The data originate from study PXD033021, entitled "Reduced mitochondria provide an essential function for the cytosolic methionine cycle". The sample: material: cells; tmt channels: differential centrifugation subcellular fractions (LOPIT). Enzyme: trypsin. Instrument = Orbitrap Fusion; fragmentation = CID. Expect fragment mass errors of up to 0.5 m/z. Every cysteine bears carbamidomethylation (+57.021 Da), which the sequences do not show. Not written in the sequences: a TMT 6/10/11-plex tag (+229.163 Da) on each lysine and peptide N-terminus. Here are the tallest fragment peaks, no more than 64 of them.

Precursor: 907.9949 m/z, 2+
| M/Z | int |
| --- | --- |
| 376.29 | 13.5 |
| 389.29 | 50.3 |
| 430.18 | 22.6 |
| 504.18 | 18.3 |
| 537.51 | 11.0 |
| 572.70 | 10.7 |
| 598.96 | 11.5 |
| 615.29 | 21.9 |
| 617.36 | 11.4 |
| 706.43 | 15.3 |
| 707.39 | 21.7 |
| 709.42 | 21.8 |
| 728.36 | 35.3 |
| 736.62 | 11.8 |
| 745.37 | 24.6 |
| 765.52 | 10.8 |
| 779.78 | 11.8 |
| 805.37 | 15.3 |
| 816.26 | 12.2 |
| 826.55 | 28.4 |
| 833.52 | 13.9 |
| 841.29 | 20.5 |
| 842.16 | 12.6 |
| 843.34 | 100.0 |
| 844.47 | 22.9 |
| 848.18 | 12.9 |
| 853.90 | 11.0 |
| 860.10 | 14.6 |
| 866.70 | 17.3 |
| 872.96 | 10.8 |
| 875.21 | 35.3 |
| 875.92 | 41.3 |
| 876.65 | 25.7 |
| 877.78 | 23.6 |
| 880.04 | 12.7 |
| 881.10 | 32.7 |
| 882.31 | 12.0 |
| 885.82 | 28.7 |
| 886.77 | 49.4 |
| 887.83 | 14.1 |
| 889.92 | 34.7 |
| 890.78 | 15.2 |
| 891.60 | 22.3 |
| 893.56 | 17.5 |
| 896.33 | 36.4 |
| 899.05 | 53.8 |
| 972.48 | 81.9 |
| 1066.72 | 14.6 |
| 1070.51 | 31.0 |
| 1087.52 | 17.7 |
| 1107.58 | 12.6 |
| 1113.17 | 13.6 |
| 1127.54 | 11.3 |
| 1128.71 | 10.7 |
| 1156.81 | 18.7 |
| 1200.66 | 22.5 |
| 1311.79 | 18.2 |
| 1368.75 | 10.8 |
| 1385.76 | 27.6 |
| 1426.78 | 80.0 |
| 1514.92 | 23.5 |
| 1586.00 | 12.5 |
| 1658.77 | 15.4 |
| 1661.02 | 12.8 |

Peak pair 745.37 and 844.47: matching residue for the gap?
With a residue mass of 99.07, valine (V) matches the gap of 99.10.

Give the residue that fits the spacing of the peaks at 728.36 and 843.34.
Delta = 114.98; match: aspartate (D) (residue mass 115.03).

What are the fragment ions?
389.29 → y3+ +LTR
504.18 → y4+ +D
617.36 → y5+ +I
745.37 → y6+ +Q
844.47 → y7+ +V
972.48 → y8+ +Q
1087.52 → y9+ +D
1200.66 → y10+ +L
1385.76 → y12+ +GQ
430.18 → b2+ +AE
615.29 → b4+ +GQ
728.36 → b5+ +L
843.34 → b6+ +D
1070.51 → b8+ +QV
1426.78 → b11+ +QID
899.05 → precursor-H2O++

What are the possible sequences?
1) AEGQLDQVQIDLTR (prob. 99%)

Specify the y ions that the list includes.
y3, y4, y5, y6, y7, y8, y9, y10 and y12.

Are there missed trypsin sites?
The peptide contains none.

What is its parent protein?
Uncharacterized protein (PAPYR_7022, A0ABQ8UE51), residues 640 to 653.

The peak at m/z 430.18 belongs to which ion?
At m/z 430.18: b2+, corresponding to the first 2 residues (AE), charge 1+.